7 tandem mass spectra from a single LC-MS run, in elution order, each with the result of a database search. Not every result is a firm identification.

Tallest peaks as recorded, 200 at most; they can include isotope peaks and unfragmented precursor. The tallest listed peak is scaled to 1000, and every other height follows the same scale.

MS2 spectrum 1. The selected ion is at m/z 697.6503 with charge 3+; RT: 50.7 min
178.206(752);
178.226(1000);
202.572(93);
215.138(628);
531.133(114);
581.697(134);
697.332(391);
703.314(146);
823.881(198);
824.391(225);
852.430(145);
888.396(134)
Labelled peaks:
703.314  y9^2
823.881  y11^2
888.396  y12^2
Proposed sequence: SDLELQFK(+114.04)C(+57.02)YHHEDR
Est. probability: 60%

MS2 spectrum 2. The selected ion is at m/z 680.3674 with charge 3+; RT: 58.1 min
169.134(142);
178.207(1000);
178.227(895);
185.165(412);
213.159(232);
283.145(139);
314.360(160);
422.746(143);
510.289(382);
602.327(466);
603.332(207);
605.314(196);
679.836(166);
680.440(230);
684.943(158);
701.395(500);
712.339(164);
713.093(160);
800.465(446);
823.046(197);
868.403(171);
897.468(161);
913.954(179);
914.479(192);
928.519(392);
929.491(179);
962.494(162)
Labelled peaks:
602.327  y5
701.395  y6
800.465  y7
928.519  y8
213.159  b2
185.165  a2
603.332  y5 isotope
Proposed sequence: VLEDGK(+114.04)QQVQVVGLQER
Est. probability: 90%

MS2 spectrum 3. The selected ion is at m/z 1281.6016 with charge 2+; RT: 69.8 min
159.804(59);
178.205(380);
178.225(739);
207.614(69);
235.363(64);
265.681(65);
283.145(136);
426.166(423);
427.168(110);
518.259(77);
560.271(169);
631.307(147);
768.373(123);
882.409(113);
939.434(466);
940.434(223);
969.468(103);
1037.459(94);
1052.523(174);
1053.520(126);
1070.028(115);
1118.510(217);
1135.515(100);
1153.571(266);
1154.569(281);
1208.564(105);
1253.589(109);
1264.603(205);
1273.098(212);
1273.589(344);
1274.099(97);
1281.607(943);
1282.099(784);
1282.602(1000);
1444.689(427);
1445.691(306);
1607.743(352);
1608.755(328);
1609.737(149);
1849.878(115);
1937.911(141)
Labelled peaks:
560.271  y4
631.307  y5
768.373  y6
882.409  y7
939.434  y8
1052.523  y9
1153.571  y10
1444.689  y12
1607.743  y13
1849.878  y14
426.166  b3
1118.510  b8
1208.564  b19^2
1264.603  y11-NH3
283.145  a2
1273.098  precursor-NH3^2
1281.607  precursor^2
427.168  b3 isotope
940.434  y8 isotope
1053.520  y9 isotope
1154.569  y10 isotope
1273.589  precursor-NH3^2 isotope
1274.099  precursor-NH3^2 2nd isotope
1282.099  precursor^2 isotope
1282.602  precursor^2 2nd isotope
1445.691  y12 isotope
1608.755  y13 isotope
Proposed sequence: FYDLSSK(+114.04)YYQTIGNHASYYK
Est. probability: 99%

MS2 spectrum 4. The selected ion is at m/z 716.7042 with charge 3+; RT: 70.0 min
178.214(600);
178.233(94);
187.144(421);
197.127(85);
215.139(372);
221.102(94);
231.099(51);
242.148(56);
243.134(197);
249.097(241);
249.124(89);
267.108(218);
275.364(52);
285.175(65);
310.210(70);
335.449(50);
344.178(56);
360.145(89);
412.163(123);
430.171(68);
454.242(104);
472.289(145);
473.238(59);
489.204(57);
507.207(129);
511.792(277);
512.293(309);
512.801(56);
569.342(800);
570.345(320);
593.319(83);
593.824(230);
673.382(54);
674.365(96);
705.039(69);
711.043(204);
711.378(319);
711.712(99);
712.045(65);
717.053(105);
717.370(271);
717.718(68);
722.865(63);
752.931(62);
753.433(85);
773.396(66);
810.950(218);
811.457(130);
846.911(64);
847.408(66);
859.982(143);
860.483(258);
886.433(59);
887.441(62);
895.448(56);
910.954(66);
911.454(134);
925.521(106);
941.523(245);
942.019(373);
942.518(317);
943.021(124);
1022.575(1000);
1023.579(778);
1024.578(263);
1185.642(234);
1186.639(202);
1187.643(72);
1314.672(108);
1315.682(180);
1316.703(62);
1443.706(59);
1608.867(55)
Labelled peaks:
472.289  y4
569.342  y5
285.175  y5^2
925.521  y7
1022.575  y8
511.792  y8^2
1185.642  y9
593.319  y9^2
1314.672  y10
910.954  y14^2
215.139  b2
887.441  b14^2
197.127  b2-H2O
310.210  b3-H2O
187.144  a2
231.099  internal TE
243.134  internal IE
249.124  internal FT
454.242  internal PNK(+114.04)
507.207  internal EFTE
512.293  y8^2 isotope
570.345  y5 isotope
911.454  y14^2 isotope
1023.579  y8 isotope
1024.578  y8 2nd isotope
1186.639  y9 isotope
1187.643  y9 2nd isotope
Proposed sequence: LTIEFTEEYPNK(+114.04)PPTVR
Est. probability: 99%

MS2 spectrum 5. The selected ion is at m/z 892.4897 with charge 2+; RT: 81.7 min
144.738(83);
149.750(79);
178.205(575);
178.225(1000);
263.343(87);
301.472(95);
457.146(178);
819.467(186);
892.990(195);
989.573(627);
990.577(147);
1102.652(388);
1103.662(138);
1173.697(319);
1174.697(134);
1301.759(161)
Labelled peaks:
819.467  y6
989.573  y8
1102.652  y9
1173.697  y10
1301.759  y11
990.577  y8 isotope
1103.662  y9 isotope
1174.697  y10 isotope
Proposed sequence: TSFFQALGITTK(+114.04)ISR
Est. probability: 90%

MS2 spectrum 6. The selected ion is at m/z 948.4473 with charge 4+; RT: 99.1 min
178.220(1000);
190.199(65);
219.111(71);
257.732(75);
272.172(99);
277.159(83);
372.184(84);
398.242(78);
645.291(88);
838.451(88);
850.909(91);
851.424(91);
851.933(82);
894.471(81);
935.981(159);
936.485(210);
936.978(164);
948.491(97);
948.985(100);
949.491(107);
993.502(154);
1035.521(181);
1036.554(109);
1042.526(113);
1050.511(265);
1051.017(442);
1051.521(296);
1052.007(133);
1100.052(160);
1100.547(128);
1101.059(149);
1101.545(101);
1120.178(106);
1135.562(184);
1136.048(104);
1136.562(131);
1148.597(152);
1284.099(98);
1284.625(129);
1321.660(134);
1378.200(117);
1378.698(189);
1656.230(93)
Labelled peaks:
272.172  y2
1035.521  y8
1148.597  y9
850.909  y13^2
935.981  y15^2
993.502  y16^2
1050.511  y17^2
1100.052  y18^2
1135.562  y19^2
1042.526  y25^3
936.485  y15^2 isotope
1051.017  y17^2 isotope
1051.521  y17^2 2nd isotope
1100.547  y18^2 isotope
Proposed sequence: GDFDAC(+57.02)EELIEK(+114.04)AVNDGLFNQYISQQEYKPR
Est. probability: 90%

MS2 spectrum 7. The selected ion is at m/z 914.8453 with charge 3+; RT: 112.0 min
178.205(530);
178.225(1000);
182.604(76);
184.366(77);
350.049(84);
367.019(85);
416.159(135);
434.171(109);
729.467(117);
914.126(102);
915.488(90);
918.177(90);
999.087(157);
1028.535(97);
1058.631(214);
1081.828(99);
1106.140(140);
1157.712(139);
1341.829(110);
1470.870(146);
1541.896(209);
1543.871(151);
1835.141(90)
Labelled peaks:
729.467  y7
1058.631  y9
1157.712  y10
1341.829  y12
1470.870  y13
1541.896  y14
434.171  b4
416.159  b4-H2O
Proposed sequence: TC(+57.02)ATVTIGGINIAEALVSK(+114.04)GLATVIR
Est. probability: 90%

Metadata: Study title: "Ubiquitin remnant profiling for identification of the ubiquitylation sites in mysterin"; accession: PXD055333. Organism(s): Homo sapiens. Sample details: strain: HEK293T; material: cells; genotype: mysterin wild type overexpression; extract: K-ε-GG ubiquitin remnant peptide enrichment. For digestion, trypsin was used. Spectra from Orbitrap Fusion Lumos, fragmentation method HCD.